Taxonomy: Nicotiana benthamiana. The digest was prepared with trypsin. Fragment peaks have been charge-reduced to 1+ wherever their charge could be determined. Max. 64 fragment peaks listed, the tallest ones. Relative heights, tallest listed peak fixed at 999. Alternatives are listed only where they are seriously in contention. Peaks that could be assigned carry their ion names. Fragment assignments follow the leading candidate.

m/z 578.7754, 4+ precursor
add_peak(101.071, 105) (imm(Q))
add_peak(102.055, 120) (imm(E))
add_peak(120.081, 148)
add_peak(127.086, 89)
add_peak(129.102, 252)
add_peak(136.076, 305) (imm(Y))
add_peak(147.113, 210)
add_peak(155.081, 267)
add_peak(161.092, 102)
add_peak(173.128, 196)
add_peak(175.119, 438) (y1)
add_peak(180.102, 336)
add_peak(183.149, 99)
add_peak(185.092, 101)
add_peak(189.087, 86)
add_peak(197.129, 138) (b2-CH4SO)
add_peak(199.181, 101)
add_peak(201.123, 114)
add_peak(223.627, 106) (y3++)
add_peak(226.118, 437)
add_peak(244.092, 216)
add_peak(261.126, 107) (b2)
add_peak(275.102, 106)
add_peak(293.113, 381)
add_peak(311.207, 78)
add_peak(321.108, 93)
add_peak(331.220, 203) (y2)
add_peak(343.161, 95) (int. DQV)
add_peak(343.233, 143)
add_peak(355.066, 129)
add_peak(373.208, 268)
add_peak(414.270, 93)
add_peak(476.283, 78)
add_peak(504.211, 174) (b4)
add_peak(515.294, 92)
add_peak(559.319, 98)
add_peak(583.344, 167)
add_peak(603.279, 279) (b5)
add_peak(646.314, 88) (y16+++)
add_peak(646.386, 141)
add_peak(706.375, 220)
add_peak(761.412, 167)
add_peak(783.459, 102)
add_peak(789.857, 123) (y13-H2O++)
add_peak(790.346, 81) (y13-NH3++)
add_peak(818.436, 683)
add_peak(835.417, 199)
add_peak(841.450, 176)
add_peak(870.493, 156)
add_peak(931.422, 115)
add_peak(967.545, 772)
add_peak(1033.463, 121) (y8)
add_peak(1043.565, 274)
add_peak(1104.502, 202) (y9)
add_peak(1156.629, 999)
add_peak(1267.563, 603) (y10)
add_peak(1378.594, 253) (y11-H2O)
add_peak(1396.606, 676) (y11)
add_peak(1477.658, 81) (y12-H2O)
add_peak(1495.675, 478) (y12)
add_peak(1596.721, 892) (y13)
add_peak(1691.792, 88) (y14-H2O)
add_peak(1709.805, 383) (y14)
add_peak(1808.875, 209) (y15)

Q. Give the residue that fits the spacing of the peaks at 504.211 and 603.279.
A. Spacing 99.068 -> valine (V), residue mass 99.068.

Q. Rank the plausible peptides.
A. LM[Oxidation]DQVITVEYANKDDDDRR
Reliability: near certain